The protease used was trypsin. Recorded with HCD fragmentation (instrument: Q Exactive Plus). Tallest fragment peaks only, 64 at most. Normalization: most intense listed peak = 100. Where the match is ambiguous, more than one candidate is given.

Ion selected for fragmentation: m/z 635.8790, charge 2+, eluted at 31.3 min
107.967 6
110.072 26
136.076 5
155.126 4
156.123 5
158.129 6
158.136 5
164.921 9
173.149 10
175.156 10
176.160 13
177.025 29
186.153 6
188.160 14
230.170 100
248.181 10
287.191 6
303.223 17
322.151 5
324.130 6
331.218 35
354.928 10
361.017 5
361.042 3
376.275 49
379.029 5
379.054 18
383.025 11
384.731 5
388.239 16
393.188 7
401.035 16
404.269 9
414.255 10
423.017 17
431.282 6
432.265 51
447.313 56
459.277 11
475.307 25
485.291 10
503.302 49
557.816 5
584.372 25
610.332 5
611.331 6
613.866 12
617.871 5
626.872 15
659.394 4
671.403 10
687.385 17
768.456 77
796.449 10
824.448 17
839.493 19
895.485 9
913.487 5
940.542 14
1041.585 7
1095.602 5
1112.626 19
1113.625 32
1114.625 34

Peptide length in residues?
Length: 8 residues.

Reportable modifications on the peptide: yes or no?
Yes. To report: a TMT 6/10/11-plex tag on the N-terminus and a TMT 6/10/11-plex tag on K8.

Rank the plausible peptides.
[TMT6plex]-TTAPSHAK[TMT6plex] (99%)

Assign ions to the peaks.
mz,ion
230.170,intact tag
768.456,y5
447.313,y2
432.265,b2
503.302,b3
376.275,y1
331.218,b1
110.072,immonium H
475.307,a3
584.372,y3
839.493,y6
687.385,b5
303.223,a1
824.448,b6
626.872,parent-H2O 2+
940.542,y7
485.291,b3-H2O
796.449,a6
671.403,y4
414.255,b2-H2O
404.269,a2
895.485,b7
393.188,internal APSH
384.731,y5 2+
322.151,internal PSH
659.394,a5

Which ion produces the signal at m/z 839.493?
For m/z 839.493, the assignment is y6: the last 6 residues (APSHAK), charge 1+.

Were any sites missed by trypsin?
Missed sites: 0.

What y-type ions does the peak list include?
y1, y2, y3, y4, y5, y6 and y7.